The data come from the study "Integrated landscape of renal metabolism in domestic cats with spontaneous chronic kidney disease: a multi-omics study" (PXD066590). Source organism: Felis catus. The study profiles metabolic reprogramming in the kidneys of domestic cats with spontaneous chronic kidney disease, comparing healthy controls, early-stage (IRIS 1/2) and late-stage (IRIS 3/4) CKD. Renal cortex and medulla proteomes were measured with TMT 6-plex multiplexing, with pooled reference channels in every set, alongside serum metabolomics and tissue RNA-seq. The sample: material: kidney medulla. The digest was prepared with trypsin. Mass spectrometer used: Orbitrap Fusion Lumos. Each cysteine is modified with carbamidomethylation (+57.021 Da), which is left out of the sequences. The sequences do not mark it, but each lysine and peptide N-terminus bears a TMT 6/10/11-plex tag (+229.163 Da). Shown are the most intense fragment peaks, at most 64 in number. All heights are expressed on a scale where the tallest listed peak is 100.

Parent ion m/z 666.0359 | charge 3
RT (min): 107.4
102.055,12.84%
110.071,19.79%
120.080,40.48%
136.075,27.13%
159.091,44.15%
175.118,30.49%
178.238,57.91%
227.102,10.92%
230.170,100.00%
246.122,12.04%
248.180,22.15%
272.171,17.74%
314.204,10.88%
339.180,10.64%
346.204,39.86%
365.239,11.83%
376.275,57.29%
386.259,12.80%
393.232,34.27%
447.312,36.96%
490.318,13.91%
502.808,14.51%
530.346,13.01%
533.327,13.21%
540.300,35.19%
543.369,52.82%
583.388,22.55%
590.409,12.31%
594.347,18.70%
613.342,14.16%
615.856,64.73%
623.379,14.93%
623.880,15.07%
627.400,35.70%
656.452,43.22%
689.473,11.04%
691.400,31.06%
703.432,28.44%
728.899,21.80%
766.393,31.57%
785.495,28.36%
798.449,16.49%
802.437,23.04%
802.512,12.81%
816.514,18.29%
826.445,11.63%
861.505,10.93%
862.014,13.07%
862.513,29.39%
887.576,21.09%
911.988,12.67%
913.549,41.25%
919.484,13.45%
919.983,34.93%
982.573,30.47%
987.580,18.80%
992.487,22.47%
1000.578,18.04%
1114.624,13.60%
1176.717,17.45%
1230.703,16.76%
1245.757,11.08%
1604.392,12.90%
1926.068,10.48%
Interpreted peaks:
mz,ion
175.118,y1
502.808,y6²⁺
1230.703,y8
615.856,y8²⁺
728.899,y10²⁺
802.437,y11²⁺
393.232,b1
540.300,b2
766.393,b4
992.487,b6
798.449,b9²⁺
987.580,y6-NH3
365.239,a1
102.055,E immonium
120.080,F immonium
136.075,Y immonium
230.170,whole tag
First choice: YFPEPEVFKPER - 0.98
Monoisotopic mass: 1995.0871 Da
Precursor error: -0.6 ppm
Source protein: Cytochrome P450 family 39 subfamily A member 1 (CYP39A1, A0ABI7YWN7)
Protein's organism: Felis catus
Order taken from the database: P3-E4, P5-E6, V7-K9, P10-E11